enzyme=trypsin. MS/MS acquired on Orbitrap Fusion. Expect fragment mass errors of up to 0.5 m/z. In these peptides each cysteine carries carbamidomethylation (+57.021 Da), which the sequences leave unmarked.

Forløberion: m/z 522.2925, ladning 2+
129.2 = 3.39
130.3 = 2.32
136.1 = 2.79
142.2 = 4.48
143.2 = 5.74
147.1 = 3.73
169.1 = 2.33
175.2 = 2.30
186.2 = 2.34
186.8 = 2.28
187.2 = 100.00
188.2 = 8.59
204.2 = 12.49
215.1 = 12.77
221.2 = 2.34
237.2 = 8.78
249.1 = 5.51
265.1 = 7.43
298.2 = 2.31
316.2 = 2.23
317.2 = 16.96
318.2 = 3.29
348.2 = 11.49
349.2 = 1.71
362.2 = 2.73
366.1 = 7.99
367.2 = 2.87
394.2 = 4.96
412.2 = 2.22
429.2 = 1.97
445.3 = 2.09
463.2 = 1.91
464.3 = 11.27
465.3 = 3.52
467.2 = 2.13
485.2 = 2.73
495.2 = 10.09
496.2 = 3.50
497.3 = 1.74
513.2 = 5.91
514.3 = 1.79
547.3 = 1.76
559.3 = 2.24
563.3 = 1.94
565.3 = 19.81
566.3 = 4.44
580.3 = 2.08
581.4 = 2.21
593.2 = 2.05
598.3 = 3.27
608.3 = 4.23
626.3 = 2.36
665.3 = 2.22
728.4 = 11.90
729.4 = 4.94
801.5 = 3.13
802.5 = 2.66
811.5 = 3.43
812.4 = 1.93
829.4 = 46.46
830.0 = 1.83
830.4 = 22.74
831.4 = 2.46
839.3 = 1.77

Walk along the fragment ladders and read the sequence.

Precursor (2+) at m/z 522.2925: neutral mass 1042.570 Da.

From a start of water plus a proton (19.018), the y ions read from the C-terminal end:
y1 147.1: +128.1 = K/Q
y2 204.2: +57.1 = G
y3 317.2: +113.0 = L/I
y4 464.3: +147.1 = F
y5 565.3: +101.0 = T
y6 728.4: +163.1 = Y
y7 829.4: +101.0 = T
The last y ion falls 214.2 short of MH+, which corresponds to a gap, perhaps D + V, or L/I + T

Here is the b series, read from the N-terminus and starting from a proton (1.007):
b2 215.1: +214.1 = a gap, perhaps D + V, or L/I + T
b3 316.2: +101.1 = T
b5 580.3: +264.1 = a gap, perhaps T + Y

These steps get as far as <214.1>TYTFLG(K/Q), leaving the gaps open. Read L as L or I.

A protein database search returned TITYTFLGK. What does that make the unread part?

214.1 = TI (calculated 214.132)
Total: 1042.570 Da calculated, 1042.570 Da from the precursor.

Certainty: almost certain
Assignments: 136.1 imm Y, 147.1 y1, 186.2 y2-H2O, 187.2 a2, 204.2 y2, 215.1 b2, 298.2 b3-H2O, 316.2 b3, 317.2 y3, 464.3 y4, 465.3 y4 isotope, 547.3 y5-H2O, 565.3 y5, 566.3 y5 isotope, 580.3 b5, 728.4 y6, 729.4 y6 isotope, 811.5 y7-H2O, 829.4 y7